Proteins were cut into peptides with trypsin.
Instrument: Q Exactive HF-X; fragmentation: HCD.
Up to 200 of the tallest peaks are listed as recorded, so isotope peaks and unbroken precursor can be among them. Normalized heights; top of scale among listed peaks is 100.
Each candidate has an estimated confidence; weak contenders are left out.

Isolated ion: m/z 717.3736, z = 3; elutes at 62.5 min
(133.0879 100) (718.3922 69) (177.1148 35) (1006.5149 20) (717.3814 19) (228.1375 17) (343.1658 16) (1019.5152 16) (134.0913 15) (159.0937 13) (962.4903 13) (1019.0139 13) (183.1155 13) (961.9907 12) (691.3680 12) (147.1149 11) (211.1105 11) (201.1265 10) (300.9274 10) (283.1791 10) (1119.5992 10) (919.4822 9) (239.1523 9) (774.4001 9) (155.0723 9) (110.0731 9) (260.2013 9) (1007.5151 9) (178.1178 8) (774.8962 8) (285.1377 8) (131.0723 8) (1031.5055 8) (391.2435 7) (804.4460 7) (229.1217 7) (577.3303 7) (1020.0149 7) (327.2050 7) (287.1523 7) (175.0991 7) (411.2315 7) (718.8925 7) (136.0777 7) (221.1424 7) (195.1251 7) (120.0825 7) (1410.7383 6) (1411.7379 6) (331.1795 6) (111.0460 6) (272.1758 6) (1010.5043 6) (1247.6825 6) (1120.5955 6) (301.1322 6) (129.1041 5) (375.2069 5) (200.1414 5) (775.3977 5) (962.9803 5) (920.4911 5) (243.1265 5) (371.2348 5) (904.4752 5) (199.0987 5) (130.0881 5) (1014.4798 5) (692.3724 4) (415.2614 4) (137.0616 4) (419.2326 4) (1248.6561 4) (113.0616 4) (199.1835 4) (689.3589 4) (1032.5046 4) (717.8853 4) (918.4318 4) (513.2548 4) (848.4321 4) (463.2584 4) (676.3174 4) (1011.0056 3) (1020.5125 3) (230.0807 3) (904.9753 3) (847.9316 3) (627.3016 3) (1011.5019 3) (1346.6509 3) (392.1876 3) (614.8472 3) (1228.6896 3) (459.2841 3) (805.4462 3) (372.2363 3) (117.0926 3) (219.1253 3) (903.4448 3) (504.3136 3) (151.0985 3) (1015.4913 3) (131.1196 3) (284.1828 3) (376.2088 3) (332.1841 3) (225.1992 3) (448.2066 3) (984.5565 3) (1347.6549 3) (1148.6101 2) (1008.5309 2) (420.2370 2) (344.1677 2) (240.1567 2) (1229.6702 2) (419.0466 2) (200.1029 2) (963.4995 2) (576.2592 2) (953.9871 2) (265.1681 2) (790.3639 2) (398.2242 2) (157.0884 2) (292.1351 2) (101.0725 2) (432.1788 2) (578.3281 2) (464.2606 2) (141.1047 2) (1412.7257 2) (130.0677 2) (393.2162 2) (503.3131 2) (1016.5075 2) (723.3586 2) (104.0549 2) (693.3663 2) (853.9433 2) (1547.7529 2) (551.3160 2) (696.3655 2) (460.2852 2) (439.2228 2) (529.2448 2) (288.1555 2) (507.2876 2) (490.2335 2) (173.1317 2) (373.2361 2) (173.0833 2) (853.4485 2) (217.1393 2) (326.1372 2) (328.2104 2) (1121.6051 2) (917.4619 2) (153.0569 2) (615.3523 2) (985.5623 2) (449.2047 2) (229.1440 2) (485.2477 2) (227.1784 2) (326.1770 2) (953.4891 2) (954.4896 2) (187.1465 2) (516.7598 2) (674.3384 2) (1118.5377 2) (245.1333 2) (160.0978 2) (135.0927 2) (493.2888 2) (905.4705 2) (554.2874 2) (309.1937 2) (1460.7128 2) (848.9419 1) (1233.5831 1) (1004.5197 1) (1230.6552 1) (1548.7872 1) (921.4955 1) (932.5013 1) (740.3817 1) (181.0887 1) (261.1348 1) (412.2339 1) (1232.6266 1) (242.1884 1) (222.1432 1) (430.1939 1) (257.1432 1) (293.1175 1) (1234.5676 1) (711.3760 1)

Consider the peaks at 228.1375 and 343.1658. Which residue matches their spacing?
The gap is 115.0283, which matches aspartate (D), residue mass 115.0269.

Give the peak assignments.
147.11 (y1); 260.20 (y2); 391.24 (y3); 577.33 (y4); 691.37 (y5); 804.45 (y6); 919.48 (y7); 1006.51 (y8); 1119.60 (y9); 1410.74 (y11); 774.40 (y12 2+); 847.93 (y13 2+); 904.48 (y14 2+); 961.99 (y15 2+); 1019.01 (y16 2+); 228.14 (b2); 343.17 (b3); 740.38 (b6); 903.44 (b7); 1031.51 (b8); 1346.65 (b11); 129.10 (y1-H2O); 130.09 (y1-NH3); 242.19 (y2-H2O); 674.34 (y5-NH3); 1010.50 (y16-NH3 2+); 211.11 (b2-NH3); 326.14 (b3-NH3); 439.22 (b4-NH3); 723.36 (b6-NH3); 1014.48 (b8-NH3); 200.14 (a2); 711.38 (parent-H2O 3+); 398.22 (int(LFH)); 432.18 (int(NWM)); 448.21 (int(FHY)); 490.23 (int(NDLF)); 513.25 (int(DLFH)); 529.24 (int(DINW)); 101.07 (immonium Q); 104.05 (immonium M); 110.07 (immonium H); 120.08 (immonium F); 136.08 (immonium Y); 159.09 (immonium W); 160.10 (immonium W isotope); 344.17 (b3 isotope); 578.33 (y4 isotope); 692.37 (y5 isotope); 774.90 (y12 2+ isotope); 775.40 (y12 2+ 2nd isotope); 805.45 (y6 isotope); 848.43 (y13 2+ isotope); 904.98 (y14 2+ isotope); 905.47 (y14 2+ 2nd isotope); 920.49 (y7 isotope); 921.50 (y7 2nd isotope); 962.49 (y15 2+ isotope); 1007.52 (y8 isotope); 1011.01 (y16-NH3 2+ isotope); 1011.50 (y16-NH3 2+ 2nd isotope); 1015.49 (b8-NH3 isotope); 1019.52 (y16 2+ isotope); 1020.01 (y16 2+ 2nd isotope); 1020.51 (y16 2+ 3rd isotope); 1032.50 (b8 isotope); 1120.60 (y9 isotope); 1121.61 (y9 2nd isotope); 1347.65 (b11 isotope); 1411.74 (y11 isotope)

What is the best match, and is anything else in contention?
LNDLFHYQLSDINWMLK
Posterior probability: 99%
Alternatives: none

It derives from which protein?
Uncharacterized protein (MX635_08855, A0AAW8RBP9, Carnobacterium divergens), residues 212 to 228; number of other genes with the same peptide: 1.

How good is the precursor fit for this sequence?
From the calculated m/z, 717.3628, an error of +15.0 ppm follows.

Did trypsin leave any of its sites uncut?
No, none.